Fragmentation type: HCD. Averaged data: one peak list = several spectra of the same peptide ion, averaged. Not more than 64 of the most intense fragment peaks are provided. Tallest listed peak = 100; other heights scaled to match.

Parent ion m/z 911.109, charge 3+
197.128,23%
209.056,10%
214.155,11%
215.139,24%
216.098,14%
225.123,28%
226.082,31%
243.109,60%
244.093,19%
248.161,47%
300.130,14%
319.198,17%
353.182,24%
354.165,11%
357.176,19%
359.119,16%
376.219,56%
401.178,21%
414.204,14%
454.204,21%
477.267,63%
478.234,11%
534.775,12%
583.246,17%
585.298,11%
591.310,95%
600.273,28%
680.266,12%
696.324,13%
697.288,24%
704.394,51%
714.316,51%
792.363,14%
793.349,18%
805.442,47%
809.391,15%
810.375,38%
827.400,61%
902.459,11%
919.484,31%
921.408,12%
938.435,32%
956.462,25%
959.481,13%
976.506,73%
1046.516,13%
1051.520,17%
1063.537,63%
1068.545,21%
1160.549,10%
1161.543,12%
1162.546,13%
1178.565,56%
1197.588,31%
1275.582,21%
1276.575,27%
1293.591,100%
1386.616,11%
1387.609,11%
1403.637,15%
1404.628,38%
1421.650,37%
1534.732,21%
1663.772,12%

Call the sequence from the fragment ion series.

Precursor record: m/z 911.109 | charge 3+ | neutral mass 2730.305 Da.

y series, C-terminal end first, starting from the mass of water plus a proton (19.018):
y2 248.161: +229.143 = perhaps K + T (order unknown)
y3 319.198: +71.037 = A
y4 376.219: +57.021 = G
y5 477.267: +101.048 = T
y6 591.310: +114.043 = N
y7 704.394: +113.084 = L/I
y8 805.442: +101.048 = T
y9 919.484: +114.042 = N
y10 976.506: +57.022 = G
y11 1063.537: +87.031 = S
y12 1178.565: +115.028 = D
y13 1293.591: +115.026 = D
y14 1421.650: +128.059 = Q
y15 1534.732: +113.082 = L/I
y16 1663.772: +129.040 = E
From the final y ion to the whole peptide (MH+): 1067.54 = an unread stretch

b ions, from the N-terminus, starting at a proton (1.007):
b2 243.109: +242.102 = perhaps N + Q (order unknown)
b3 300.130: +57.021 = G
b4 401.178: +101.048 = T
b6 600.273: +199.095 = perhaps A + Q (order unknown)
b7 714.316: +114.043 = N
b8 827.400: +113.084 = L/I
b10 1068.545: +241.145 = perhaps L/I + Q (order unknown)
b11 1197.588: +129.043 = E

These singly charged ions give only part of the sequence: (242.102 Da)GT(199.095 Da)NL(241.145 Da)ELQDDSGNTLNTGA(229.143 Da). Any L could be I.

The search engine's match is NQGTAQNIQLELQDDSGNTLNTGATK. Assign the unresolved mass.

- NQ: calculated 242.102, observed 242.102
- AQ: calculated 199.096, observed 199.095
- QL: calculated 241.143, observed 241.145
- TK: calculated 229.143, observed 229.143
Total: 2730.306 Da calculated, 2730.305 Da from the precursor.

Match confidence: 0.99
Peak identities: {"197.128": "int(TL-H2O)", "215.139": "int(TL)", "216.098": "int(NT)", "226.082": "b2-NH3", "243.109": "b2", "244.093": "int(QD)", "248.161": "y2", "300.130": "b3", "319.198": "y3", "357.176": "int(LQD)", "359.119": "int(QDD)", "376.219": "y4", "401.178": "b4", "454.204": "b5-H2O", "477.267": "y5", "583.246": "b6-NH3", "591.310": "y6", "600.273": "b6", "697.288": "b7-NH3", "704.394": "y7", "714.316": "b7", "805.442": "y8", "809.391": "b8-H2O", "810.375": "b8-NH3", "827.400": "b8", "902.459": "y9-NH3", "919.484": "y9", "938.435": "b9-NH3", "959.481": "y10-NH3", "976.506": "y10", "1046.516": "y11-NH3", "1051.520": "b10-NH3", "1063.537": "y11", "1068.545": "b10", "1160.549": "y12-H2O", "1161.543": "y12-NH3", "1162.546": "y12-NH3 isotope", "1178.565": "y12", "1197.588": "b11", "1275.582": "y13-H2O", "1276.575": "y13-NH3", "1293.591": "y13", "1403.637": "y14-H2O", "1404.628": "y14-NH3", "1421.650": "y14", "1534.732": "y15", "1663.772": "y16"}